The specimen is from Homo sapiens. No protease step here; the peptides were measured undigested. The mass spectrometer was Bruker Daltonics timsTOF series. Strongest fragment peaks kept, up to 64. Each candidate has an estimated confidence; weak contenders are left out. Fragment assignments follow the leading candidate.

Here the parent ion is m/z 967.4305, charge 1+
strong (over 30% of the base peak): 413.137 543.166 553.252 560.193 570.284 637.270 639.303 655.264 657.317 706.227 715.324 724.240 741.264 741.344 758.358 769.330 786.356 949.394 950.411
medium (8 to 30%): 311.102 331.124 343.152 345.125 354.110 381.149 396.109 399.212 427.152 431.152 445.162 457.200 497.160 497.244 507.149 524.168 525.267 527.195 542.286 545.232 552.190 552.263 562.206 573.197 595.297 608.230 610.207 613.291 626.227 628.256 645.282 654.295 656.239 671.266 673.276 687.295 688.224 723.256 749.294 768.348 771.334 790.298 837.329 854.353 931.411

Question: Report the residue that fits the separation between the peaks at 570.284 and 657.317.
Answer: The difference is 87.033, which corresponds to serine (S), residue mass 87.032.

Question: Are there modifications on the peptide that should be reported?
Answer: No, there is none to report.

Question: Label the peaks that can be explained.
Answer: y6 at 626.23 | y7 +D at 741.26 | y8 +I at 854.35 | b6 at 570.28 | b7 +S at 657.32 | b8 +E at 786.36 | y5-NH3 at 552.19 | y6-H2O at 608.23 | y7-H2O at 723.26 | y7-NH3 at 724.24 | y8-NH3 at 837.33 | b6-NH3 at 553.25 | b7-H2O at 639.30 | b8-H2O at 768.35 | b8-NH3 at 769.33 | a6 at 542.29 | a8 at 758.36 | precursor-NH3 at 950.41 | int NSE at 331.12

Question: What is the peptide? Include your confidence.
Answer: IIDGGNSEY (confident)

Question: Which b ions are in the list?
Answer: b6, b7 and b8.

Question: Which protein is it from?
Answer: 6-phosphogluconate dehydrogenase, decarboxylating (PGD, P52209), residues 98 to 106.